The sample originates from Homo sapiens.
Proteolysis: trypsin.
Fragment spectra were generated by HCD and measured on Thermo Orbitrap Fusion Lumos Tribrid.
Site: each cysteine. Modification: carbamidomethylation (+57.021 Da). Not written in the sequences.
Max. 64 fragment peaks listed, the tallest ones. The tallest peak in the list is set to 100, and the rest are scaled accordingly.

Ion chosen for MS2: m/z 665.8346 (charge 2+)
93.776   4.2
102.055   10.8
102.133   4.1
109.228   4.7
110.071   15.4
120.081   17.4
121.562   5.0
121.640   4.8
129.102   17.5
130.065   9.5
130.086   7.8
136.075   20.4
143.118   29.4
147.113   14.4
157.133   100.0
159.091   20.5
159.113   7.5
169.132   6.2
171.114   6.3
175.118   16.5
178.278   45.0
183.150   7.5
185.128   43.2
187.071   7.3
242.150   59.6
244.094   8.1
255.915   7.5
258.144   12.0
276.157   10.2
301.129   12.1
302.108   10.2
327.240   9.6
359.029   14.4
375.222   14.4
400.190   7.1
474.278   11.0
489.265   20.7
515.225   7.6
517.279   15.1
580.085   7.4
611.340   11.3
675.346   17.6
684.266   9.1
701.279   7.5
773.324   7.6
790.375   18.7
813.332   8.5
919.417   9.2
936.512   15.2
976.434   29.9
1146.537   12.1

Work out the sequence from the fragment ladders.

From precursor m/z 665.8346 and charge 2+, the neutral mass comes to 1329.655 Da.

y-ion ladder, read starting at the C-terminus, from H2O plus a proton (19.018):
y1 147.113: +128.095 = K
y2 276.157: +129.044 = E
y3 375.222: +99.065 = V
y4 489.265: +114.043 = N
y5 675.346: +186.081 = W
y6 790.375: +115.029 = D
y7 919.417: +129.042 = E
y8 976.434: +57.017 = G
y10 1146.537: +170.103 = a gap that fits A + V, or G + L/I (order open)
From the final y ion to the whole peptide (MH+): 184.12 = a gap that fits A + L/I (order open)

With a proton (1.007) as the starting point, the b ladder from the N-terminus reads:
b2 185.128: +184.121 = a gap that fits A + L/I (order open)
b3 242.150: +57.022 = G

From b 242.150, y 976.434 and the neutral mass: 113.09 = L/I

Combined: [184.121 Da]GLGEDWNVEK. These steps give only the mass of each gap. I and L are not distinguished.

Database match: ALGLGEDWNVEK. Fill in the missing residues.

AL accounts for the 184.121 gap (calc. 184.121).
The whole peptide comes to 1329.656 Da, against 1329.655 measured.

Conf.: very strong
Peaks accounted for: 102.06 (immonium E), 129.10 (y1-H2O), 130.09 (y1-NH3), 143.12 (internal LG-CO), 147.11 (y1), 157.13 (a2), 159.09 (immonium W), 171.11 (internal LG), 185.13 (b2), 187.07 (internal GE), 242.15 (b3), 258.14 (y2-H2O), 276.16 (y2), 301.13 (internal WN), 375.22 (y3), 489.27 (y4), 515.23 (internal DWNV), 675.35 (y5), 790.38 (y6), 919.42 (y7), 976.43 (y8), 1146.54 (y10)